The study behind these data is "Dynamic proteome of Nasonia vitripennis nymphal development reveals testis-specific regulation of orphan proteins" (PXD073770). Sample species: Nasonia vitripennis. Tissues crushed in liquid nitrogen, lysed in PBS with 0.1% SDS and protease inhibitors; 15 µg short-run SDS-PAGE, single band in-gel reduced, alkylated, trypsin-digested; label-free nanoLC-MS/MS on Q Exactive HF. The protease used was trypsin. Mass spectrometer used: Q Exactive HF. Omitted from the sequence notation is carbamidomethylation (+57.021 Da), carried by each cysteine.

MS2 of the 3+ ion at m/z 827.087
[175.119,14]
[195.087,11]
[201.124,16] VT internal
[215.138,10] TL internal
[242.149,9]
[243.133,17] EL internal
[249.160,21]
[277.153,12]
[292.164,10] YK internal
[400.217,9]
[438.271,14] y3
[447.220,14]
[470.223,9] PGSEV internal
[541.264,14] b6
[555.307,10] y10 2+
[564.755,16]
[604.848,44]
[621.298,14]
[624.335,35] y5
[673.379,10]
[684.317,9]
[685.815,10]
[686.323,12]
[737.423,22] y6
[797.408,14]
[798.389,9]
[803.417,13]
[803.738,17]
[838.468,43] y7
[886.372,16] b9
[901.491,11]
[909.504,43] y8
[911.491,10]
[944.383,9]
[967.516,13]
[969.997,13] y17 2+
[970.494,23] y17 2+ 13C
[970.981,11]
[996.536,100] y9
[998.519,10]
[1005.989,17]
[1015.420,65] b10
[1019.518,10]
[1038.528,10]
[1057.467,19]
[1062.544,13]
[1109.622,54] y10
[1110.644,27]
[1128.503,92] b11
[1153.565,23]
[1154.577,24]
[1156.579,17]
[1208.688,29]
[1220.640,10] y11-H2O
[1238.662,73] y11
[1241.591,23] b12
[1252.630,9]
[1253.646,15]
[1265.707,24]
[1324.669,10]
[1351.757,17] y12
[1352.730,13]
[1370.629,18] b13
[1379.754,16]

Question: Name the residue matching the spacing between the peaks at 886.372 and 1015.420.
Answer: A residue mass of 129.043, that of glutamate (E), matches the observed gap of 129.048.

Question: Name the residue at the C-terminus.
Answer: Lysine (K)

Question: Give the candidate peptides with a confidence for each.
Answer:
1) APGSEVTEDELIELSATLGEYKK | 0.95

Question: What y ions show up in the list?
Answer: y3, y5, y6, y7, y8, y9, y10, y11, y12 and y17.

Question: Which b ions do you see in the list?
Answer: b6, b9, b10, b11, b12 and b13.

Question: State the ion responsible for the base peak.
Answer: It is y9 at m/z 996.536: the last 9 residues (SATLGEYKK), charge 1+.